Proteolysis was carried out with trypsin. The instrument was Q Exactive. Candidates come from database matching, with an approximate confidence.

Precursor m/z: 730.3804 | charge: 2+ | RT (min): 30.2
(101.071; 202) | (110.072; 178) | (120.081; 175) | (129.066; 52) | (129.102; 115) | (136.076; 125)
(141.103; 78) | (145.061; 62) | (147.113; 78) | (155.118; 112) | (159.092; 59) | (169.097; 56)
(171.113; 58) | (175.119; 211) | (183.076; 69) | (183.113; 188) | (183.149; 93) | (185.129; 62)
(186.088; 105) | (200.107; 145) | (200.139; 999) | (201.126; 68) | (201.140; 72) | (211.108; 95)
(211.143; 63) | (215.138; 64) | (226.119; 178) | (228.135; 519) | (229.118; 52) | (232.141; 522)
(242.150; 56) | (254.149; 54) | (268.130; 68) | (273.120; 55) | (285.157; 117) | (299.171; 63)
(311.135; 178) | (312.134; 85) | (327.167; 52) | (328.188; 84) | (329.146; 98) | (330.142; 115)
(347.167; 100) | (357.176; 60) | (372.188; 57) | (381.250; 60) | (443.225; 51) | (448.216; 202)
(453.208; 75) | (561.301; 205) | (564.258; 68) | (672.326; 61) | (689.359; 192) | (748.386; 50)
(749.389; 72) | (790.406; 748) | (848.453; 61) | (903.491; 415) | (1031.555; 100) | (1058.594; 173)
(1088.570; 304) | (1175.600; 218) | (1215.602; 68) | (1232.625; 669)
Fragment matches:
m/z 101.071: Q immonium
m/z 145.061: int. GS
m/z 171.113: int. LG
m/z 175.119: y1
m/z 186.088: int. GQ
m/z 200.139: a2
m/z 211.108: b2-NH3
m/z 215.138: int. IT
m/z 228.135: b2
m/z 232.141: y2
m/z 242.150: int. QI
m/z 268.130: b3-NH3
m/z 273.120: int. SGQ
m/z 285.157: b3
m/z 299.171: int. GQI
m/z 330.142: y3-NH3
m/z 347.167: y3
m/z 372.188: b4
m/z 448.216: y4
m/z 561.301: y5
m/z 672.326: y6-NH3
m/z 689.359: y6
m/z 790.406: y7
m/z 903.491: y8
m/z 1031.555: y9
m/z 1088.570: y10
m/z 1175.600: y11
m/z 1215.602: y12-NH3
m/z 1232.625: y12
Rank 1: NLGSGQITQITDGR [toss-up, 50%] or NLGSGQITQLTDGR [toss-up, 50%]